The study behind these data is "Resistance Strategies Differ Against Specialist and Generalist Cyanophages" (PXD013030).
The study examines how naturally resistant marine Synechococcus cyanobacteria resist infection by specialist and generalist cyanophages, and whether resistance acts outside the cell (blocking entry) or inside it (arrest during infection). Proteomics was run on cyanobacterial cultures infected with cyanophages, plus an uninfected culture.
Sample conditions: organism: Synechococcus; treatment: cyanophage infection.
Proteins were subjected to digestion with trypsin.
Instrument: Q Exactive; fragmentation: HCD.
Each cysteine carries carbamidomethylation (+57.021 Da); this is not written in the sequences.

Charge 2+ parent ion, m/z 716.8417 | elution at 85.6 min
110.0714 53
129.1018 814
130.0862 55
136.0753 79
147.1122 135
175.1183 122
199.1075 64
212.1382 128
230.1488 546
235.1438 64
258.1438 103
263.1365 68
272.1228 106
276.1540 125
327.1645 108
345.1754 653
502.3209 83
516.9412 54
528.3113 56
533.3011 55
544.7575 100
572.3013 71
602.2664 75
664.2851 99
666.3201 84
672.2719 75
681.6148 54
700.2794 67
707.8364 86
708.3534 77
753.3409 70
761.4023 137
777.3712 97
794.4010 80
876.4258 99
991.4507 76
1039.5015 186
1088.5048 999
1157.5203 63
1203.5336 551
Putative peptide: unidentified